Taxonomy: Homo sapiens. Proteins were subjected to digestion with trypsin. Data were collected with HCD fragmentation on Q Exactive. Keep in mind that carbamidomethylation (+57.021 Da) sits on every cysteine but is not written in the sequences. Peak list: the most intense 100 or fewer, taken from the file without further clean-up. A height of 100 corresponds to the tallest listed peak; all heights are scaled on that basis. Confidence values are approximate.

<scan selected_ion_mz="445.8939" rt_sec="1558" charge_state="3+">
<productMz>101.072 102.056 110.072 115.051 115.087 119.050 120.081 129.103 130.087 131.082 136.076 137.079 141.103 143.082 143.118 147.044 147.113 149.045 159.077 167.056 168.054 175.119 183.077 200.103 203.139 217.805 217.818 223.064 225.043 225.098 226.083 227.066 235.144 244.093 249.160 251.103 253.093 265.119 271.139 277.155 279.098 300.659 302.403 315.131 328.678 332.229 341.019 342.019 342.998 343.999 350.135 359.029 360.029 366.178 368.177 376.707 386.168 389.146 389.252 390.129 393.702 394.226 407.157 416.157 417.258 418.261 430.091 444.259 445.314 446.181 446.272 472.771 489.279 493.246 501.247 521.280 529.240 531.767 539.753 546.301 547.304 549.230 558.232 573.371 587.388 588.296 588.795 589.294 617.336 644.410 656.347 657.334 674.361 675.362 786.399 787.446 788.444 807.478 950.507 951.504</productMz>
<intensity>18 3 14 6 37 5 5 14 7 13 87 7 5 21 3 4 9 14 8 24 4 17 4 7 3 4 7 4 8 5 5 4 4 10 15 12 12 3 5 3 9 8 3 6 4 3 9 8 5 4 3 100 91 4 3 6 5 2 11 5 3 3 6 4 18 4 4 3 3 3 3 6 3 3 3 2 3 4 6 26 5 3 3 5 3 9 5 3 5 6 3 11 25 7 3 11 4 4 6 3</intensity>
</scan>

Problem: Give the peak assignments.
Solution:
| m/z | ion |
|---|---|
| 175.119 | y1 +R |
| 417.258 | y2 +K[+114.0429] |
| 546.301 | y3 +E |
| 674.361 | y4 +Q |
| 787.446 | y5 +L |
| 394.226 | y5^2 |
| 950.507 | y6 +Y |
| 143.082 | b2 +AA |
| 271.139 | b3 +Q |
| 386.168 | b4 +D |
| 549.230 | b5 +Y |
| 656.347 | y4-H2O |
| 657.334 | y4-NH3 |
| 328.678 | y4-H2O^2 |
| 588.296 | y8-H2O^2 |
| 115.087 | a2 |
| 315.131 | internal AQD |
| 407.157 | internal QDY |
| 101.072 | Imm-Q |
| 102.056 | Imm-E |
| 136.076 | Imm-Y |
| 137.079 | Imm-Y M+1 |
| 418.261 | y2 M+1 |
| 547.304 | y3 M+1 |
| 588.795 | y8-H2O^2 M+1 |
| 589.294 | y8-H2O^2 M+2 |
| 675.362 | y4 M+1 |
| 788.444 | y5 M+1 |
| 951.504 | y6 M+1 |

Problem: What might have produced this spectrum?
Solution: AAQDYLQEK[+114.0429]R [99%]

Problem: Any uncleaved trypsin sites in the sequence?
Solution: It has none.

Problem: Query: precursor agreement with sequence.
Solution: Theory gives m/z 445.8932; the error is then +1.5 ppm.

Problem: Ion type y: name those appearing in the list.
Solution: y1, y2, y3, y4, y5 and y6.